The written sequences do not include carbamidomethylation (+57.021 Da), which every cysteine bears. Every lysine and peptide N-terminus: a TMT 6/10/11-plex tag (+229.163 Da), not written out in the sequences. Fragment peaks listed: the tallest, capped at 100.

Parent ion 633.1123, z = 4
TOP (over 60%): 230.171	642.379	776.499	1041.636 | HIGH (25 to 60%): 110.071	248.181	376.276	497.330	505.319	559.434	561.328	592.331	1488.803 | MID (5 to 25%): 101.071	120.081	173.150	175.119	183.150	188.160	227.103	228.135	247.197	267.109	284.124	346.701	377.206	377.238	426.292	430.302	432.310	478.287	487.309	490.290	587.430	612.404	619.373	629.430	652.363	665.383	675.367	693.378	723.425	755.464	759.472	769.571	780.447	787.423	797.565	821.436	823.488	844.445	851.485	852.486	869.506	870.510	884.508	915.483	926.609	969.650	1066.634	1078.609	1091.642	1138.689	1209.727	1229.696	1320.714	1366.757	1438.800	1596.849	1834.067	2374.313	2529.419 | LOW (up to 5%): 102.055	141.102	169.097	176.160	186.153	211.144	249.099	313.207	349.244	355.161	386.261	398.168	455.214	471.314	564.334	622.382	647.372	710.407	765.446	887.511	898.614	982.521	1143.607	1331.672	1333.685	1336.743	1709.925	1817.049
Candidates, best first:
1) KPIEDPANDTVDFPKR, confident, 99%
Mods: only the fixed ones | Matched intensity: 37% | Backbone bonds with an ion: 10 of 15 | Protein match: Catenin delta-1 (CTNND1, O60716) | Residues: 634-649 | Organism: Homo sapiens | Observed mass: 2528.420 Da | Order taken from the database: P2-I3, N8-D9, T10-D12, P14-K15
Ion assignments: 102.06 immonium E, 120.08 immonium F, 175.12 y1+, 230.17 intact tag, 284.12 internal DPA, 398.17 internal DPAN, 455.21 internal PIED, 559.43 a1+, 587.43 b1+, 612.40 y3-NH3+, 629.43 y3+, 759.47 y4-NH3+, 769.57 a3+, 776.50 y4+, 797.57 b3+, 898.61 a4+, 926.61 b4+, 1041.64 b5+, 1091.64 y7+, 1138.69 b6+, 1209.73 b7+, 1320.71 y9+, 1438.80 b9+, 1488.80 y11+, 2529.42 p+

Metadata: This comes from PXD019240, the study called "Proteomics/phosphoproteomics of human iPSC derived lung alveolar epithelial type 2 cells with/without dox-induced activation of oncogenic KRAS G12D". The sample material stems from Homo sapiens. Conditions of this sample: strain: iPSC line with NKX2-1 GFP and SFTPC tdTomato reporters; material: iPSC-derived alveolar epithelial type 2 cells; genotype: doxycycline-inducible KRAS G12D in AAVS1; extract: whole proteome; tmt mix: doxycycline vs vehicle. The proteins had been digested by trypsin. These spectra were measured on Q Exactive HF-X. Peaks come from MaxQuant's processed lists, in which most multiply charged fragments are given as 1+.